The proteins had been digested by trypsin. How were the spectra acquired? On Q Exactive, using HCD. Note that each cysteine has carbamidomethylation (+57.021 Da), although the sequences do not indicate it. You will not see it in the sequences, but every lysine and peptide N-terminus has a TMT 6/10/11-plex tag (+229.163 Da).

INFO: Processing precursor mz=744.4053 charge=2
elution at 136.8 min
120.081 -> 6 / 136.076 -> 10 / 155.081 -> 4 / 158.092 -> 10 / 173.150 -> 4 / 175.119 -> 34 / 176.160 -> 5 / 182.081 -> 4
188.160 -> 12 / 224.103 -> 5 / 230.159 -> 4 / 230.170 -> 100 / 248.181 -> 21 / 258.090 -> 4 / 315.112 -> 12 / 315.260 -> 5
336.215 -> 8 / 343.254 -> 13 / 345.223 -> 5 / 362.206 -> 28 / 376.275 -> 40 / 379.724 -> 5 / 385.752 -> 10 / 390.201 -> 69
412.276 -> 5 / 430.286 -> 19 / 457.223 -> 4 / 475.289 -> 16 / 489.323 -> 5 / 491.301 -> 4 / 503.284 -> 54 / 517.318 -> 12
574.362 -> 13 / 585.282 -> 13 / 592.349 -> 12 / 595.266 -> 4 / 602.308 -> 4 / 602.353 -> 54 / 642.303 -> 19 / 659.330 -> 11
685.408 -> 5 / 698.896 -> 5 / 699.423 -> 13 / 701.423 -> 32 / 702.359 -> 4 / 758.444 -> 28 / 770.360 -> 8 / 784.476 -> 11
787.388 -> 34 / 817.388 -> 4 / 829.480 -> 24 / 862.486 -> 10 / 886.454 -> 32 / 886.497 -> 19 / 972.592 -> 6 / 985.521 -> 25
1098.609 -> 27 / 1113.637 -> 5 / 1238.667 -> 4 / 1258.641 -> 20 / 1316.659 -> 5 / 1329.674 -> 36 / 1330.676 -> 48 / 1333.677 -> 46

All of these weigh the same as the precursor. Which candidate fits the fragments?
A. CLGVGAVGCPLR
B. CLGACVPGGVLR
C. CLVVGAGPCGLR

Answer: C

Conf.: 0.99
Labelled peaks: int(GP) (155.08) | y1-17 (158.09) | y1 (175.12) | tag ion (230.17) | int(PC) (258.09) | int(GPC) (315.11) | y3 (345.22) | a1 (362.21) | b1 (390.20) | a2 (475.29) | b2 (503.28) | a3 (574.36) | y5-17 (585.28) | y5 (602.31) | b3 (602.35) | y6-17 (642.30) | y6 (659.33) | b4 (701.42) | b5 (758.44) | y8-17 (770.36) | y8 (787.39) | b6 (829.48) | y9 (886.45) | b7 (886.50) | y10 (985.52) | y11 (1098.61)
Likely co-fragmented peptide: LSSPAVITDK (2+), giving y1 (376.28) | b2 (430.29) | y2 (491.30) | b3 (517.32) | y3 (592.35) | b5 (685.41) | b6 (784.48) | y7 (972.59) | b9 (1113.64)